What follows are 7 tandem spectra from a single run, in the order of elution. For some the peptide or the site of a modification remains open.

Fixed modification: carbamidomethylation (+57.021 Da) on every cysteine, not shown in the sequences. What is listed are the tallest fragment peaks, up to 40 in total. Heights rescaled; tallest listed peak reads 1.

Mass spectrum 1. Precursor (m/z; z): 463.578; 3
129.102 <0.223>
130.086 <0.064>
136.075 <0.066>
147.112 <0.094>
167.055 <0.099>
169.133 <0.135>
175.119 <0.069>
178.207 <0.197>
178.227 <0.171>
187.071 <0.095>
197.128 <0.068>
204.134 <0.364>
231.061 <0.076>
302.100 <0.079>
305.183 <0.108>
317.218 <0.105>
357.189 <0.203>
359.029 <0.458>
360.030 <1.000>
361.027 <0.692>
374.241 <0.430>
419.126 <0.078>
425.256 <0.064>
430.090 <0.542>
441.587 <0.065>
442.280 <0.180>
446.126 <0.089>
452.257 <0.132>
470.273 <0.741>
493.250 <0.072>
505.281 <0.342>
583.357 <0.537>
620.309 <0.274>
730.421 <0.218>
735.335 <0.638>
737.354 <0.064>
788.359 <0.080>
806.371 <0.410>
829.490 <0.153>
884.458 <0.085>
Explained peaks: {"470.273": "b4", "735.335": "y7", "583.357": "b5", "374.241": "y4", "806.371": "y8", "204.134": "y2", "505.281": "y5", "620.309": "y6", "129.102": "y1-H2O", "357.189": "b3", "442.280": "a4", "317.218": "y3", "187.071": "int(AD)", "147.112": "y1", "788.359": "y8-H2O", "302.100": "int(ADD)", "419.126": "int(DDMG)", "231.061": "int(DD)", "130.086": "y1-NH3"}
Plausible peptides: {"K[+114.0429]GGILADDMGLGK": "high"}
Bonds covered: 10 of 12
Protein: DNA excision repair protein ERCC-6-like (ERCC6L, Q2NKX8)
Position in protein: 116-128

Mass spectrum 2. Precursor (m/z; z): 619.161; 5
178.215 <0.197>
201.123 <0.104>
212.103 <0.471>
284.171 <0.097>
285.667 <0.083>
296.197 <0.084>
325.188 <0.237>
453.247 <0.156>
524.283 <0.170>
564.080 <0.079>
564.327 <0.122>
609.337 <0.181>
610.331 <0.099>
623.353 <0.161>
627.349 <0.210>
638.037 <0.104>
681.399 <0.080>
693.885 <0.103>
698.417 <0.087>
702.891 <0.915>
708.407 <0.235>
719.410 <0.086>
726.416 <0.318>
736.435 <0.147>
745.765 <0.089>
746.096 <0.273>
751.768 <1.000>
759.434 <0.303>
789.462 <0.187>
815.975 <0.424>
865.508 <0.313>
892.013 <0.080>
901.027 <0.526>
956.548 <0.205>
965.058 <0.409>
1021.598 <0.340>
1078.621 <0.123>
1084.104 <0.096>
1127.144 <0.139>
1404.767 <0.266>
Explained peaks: {"751.768": "y19+++", "702.891": "y11++", "901.027": "y15++", "212.103": "int(PN)", "815.975": "y13++", "965.058": "y16++", "1021.598": "y17++", "726.416": "b8", "865.508": "y14++", "759.434": "y12++", "1404.767": "y11", "325.188": "int(LPN)", "708.407": "b8-H2O", "627.349": "b7", "956.548": "y16-NH3++", "789.462": "y20+++", "609.337": "b7-H2O", "524.283": "int(PNIQA)", "623.353": "int(PNIQAV)", "453.247": "int(PNIQ)", "1127.144": "y19++", "1078.621": "y18++", "201.123": "b2", "693.885": "y11-H2O++", "698.417": "a8", "719.410": "y18+++", "296.197": "b3-H2O", "681.399": "y17+++"}
Plausible peptides: {"VTIAQGGVLPNIQAVLLPKKTESHHK[+114.0429]AK": "very low", "VTIAQGGVLPNIQAVLLPKK[+114.0429]TESHHKAK": "very low", "VTIAQGGVLPNIQAVLLPK[+114.0429]KTESHHKAK": "very low", "VTIAQGGVLPNIQAVLLPKKTESHHKAK[+114.0429]": "very low"}

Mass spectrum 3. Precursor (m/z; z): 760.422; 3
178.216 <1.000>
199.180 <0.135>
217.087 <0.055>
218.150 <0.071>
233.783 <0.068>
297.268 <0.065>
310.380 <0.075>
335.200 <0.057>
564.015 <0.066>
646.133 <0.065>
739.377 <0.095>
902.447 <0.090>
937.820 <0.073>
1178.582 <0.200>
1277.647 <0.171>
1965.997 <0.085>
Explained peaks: {"1277.647": "b10", "218.150": "y2"}
Plausible peptides: {"DK[+114.0429]GFGFIRLETRTLAEIAK": "low"}

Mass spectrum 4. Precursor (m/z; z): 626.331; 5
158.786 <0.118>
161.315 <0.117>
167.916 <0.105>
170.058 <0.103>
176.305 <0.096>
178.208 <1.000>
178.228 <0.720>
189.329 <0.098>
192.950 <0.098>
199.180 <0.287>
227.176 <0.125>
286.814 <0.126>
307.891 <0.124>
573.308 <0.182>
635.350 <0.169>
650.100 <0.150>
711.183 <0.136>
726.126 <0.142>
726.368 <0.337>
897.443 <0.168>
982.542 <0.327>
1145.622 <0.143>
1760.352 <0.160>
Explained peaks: {"982.542": "y8", "199.180": "a2", "573.308": "y9++", "635.350": "y5", "1145.622": "y9", "227.176": "b2"}
Plausible peptides: {"LIPDSIGK[+114.0429]DIEKACQSIYPLHDVFVR": "very low", "LIPDSIGKDIEK[+114.0429]ACQSIYPLHDVFVR": "very low"}

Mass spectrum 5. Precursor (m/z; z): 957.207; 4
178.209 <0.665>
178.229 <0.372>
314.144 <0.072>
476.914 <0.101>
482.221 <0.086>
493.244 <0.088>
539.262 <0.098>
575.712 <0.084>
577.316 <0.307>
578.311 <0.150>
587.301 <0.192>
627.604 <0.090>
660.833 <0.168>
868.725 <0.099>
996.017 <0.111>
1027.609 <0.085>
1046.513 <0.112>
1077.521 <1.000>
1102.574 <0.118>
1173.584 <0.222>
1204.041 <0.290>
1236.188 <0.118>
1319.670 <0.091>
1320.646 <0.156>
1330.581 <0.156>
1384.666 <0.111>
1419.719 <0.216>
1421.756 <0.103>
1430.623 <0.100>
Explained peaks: {"1077.521": "y9", "577.316": "y4", "1204.041": "y21++", "1173.584": "b10", "1419.719": "b12", "587.301": "b10++", "660.833": "b11++", "1320.646": "b11", "1102.574": "b9", "539.262": "y9++", "1319.670": "y11", "493.244": "b8-H2O++", "482.221": "y8-NH3++"}
Plausible peptides: {"K[+114.0429]IGYNPDTVAFVPISGWNGDNM[+15.9949]LEPSANMPWFK": "low"}

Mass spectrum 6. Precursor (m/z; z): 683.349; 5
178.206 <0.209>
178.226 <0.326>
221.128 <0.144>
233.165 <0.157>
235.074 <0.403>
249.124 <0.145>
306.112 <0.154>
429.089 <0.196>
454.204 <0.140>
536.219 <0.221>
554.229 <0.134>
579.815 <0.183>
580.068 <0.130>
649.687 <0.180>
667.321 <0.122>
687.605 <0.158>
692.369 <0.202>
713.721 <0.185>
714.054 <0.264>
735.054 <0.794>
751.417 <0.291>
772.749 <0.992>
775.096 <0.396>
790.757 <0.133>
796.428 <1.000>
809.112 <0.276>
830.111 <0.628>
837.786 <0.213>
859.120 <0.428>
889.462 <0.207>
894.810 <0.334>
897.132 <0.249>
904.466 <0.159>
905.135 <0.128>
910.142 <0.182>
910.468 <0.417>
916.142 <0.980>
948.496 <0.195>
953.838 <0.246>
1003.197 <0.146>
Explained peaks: {"796.428": "y19+++", "772.749": "y18+++", "916.142": "y23+++", "735.054": "y17+++", "830.111": "y20+++", "859.120": "y21+++", "235.074": "b2", "897.132": "y22+++", "953.838": "y24+++", "536.219": "b5-H2O", "692.369": "y16+++", "306.112": "b3", "249.124": "int(TF)", "221.128": "int(TF-CO)", "554.229": "b5"}
Plausible peptides: {"M[+15.9949]SATFIGNSTAIQELFKRISEQFTAM[+15.9949]FRR": "fairly high"}
Bonds covered: 11 of 28

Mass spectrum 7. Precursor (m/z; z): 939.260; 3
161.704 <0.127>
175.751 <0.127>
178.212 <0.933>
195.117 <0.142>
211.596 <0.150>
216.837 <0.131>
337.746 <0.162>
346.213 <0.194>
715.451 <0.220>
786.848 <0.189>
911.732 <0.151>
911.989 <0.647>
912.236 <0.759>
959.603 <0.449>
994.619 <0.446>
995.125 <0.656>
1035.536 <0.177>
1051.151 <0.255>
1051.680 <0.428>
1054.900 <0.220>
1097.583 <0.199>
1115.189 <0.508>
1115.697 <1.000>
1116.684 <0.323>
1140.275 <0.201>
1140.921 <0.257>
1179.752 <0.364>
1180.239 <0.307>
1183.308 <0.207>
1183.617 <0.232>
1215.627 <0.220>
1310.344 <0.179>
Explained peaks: {"1115.697": "y21++ 13C", "995.125": "y19++ 13C", "1115.189": "y21++", "994.619": "y19++", "1051.151": "y20++", "715.451": "b6", "346.213": "b3"}
Plausible peptides: {"VVFLKQLASGLLLVTGPLVLNRVPLR": "low"}

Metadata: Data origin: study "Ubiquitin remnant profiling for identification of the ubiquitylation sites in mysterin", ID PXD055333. The analysed material came from Homo sapiens. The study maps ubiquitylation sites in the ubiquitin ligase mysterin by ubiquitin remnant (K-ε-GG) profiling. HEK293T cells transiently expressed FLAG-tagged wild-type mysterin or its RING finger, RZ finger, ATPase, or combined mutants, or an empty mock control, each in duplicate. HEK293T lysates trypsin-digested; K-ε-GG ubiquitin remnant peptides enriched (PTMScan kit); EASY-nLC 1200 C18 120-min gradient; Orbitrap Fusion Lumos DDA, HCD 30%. Conditions of this sample: strain: HEK293T; material: cells; genotype: mysterin RING finger and RZ finger mutant (H4014N/H4509A) overexpression; extract: K-ε-GG ubiquitin remnant peptide enrichment. The protein sample was treated with trypsin for digestion. These are HCD spectra acquired on Orbitrap Fusion Lumos.